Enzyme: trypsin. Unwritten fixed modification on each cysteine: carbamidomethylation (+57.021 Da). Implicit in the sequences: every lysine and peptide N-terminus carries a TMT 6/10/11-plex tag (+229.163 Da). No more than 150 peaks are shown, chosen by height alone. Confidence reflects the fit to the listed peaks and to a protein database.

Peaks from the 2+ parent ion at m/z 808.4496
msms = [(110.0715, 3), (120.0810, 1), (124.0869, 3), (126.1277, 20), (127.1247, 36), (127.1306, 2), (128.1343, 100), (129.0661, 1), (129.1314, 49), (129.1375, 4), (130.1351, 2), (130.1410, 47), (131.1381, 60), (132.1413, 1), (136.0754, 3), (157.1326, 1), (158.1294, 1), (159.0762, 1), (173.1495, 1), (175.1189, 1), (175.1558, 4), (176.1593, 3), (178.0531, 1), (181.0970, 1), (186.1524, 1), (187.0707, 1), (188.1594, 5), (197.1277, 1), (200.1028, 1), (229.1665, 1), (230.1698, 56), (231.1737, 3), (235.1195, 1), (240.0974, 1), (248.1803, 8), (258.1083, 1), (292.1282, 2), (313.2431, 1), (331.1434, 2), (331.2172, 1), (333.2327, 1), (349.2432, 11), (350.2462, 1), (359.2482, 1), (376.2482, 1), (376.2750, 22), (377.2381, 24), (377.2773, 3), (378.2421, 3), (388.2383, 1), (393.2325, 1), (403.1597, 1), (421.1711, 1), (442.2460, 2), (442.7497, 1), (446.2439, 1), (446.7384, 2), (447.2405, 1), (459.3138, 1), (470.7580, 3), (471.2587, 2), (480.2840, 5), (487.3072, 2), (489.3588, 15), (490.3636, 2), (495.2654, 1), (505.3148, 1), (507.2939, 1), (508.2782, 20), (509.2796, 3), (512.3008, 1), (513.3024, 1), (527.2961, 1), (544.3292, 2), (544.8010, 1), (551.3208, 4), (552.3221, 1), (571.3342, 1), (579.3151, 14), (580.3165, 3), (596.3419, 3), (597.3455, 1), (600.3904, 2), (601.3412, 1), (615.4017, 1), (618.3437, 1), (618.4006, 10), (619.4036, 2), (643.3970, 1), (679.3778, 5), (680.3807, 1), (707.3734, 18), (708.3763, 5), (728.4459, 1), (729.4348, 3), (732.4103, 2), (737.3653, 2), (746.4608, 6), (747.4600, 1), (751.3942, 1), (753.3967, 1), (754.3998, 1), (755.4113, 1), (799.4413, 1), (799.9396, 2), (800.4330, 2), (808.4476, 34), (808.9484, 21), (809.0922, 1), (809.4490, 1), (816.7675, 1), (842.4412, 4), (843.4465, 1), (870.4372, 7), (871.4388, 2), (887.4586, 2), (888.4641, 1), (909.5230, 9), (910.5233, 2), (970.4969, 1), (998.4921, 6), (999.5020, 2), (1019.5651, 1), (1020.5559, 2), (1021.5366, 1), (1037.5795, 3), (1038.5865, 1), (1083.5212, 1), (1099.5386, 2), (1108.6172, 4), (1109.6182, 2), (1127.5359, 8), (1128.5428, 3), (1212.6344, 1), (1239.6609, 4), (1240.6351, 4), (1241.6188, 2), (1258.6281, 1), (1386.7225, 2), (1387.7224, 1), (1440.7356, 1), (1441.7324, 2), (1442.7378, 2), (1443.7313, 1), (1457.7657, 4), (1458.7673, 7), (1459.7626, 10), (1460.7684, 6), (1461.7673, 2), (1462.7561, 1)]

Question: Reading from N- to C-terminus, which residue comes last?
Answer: Lysine [K].

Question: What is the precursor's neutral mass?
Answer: 1614.885 Da, found by subtracting 1.00728 from the m/z and multiplying the difference by 2.

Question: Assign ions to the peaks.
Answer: 376.2750 is y1 +K, 489.3588 is y2 +L, 618.4006 is y3 +E, 746.4608 is y4 +Q, 909.5230 is y5 +Y, 1037.5795 is y6 +Q, 1108.6172 is y7 +A, 1239.6609 is y8 +M, 377.2381 is b1 +F, 508.2782 is b2 +M, 579.3151 is b3 +A, 707.3734 is b4 +Q, 870.4372 is b5 +Y, 998.4921 is b6 +Q, 1127.5359 is b7 +E, 359.2482 is y1-NH3, 600.3904 is y3-H2O, 728.4459 is y4-H2O, 729.4348 is y4-NH3, 1019.5651 is y6-H2O, 1020.5559 is y6-NH3, 349.2432 is a1, 480.2840 is a2, 551.3208 is a3, 679.3778 is a4, 842.4412 is a5, 970.4969 is a6, 1099.5386 is a7, 799.4413 is p-H2O++, 799.9396 is p-NH3++, 808.4476 is p++, 200.1028 is int. AQ, 240.0974 is int. QE-H2O, 258.1083 is int. QE, 292.1282 is int. QY, 331.1434 is int. MAQ, 403.1597 is int. YQE-H2O, 421.1711 is int. YQE, 120.0810 is Imm-F, 136.0754 is Imm-Y, 230.1698 is intact tag, 126.1277 is tag reporter, 127.1247 is tag reporter, 127.1306 is tag reporter, 128.1343 is tag reporter, 129.1314 is tag reporter, 129.1375 is tag reporter, 130.1351 is tag reporter, 130.1410 is tag reporter, 131.1381 is tag reporter, 132.1413 is tag reporter isotope, 231.1737 is intact tag isotope, 350.2462 is a1 isotope, 377.2773 is y1 isotope, 378.2421 is b1 isotope, 490.3636 is y2 isotope, 509.2796 is b2 isotope, 552.3221 is a3 isotope, 580.3165 is b3 isotope, 619.4036 is y3 isotope, 680.3807 is a4 isotope, 708.3763 is b4 isotope, 747.4600 is y4 isotope, 808.9484 is p++ isotope, 809.4490 is p++ 2nd isotope, 843.4465 is a5 isotope, 871.4388 is b5 isotope, 910.5233 is y5 isotope, 999.5020 is b6 isotope, 1038.5865 is y6 isotope, 1109.6182 is y7 isotope, 1128.5428 is b7 isotope

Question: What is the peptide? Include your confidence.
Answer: FMAQYQELK (99%)

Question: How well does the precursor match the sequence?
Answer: The mass error is +0.1 ppm, as the calculated m/z is 808.4495.

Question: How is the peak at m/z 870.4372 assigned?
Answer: The identity of the m/z 870.4372 peak is b5: the first 5 residues (FMAQY), charge 1+.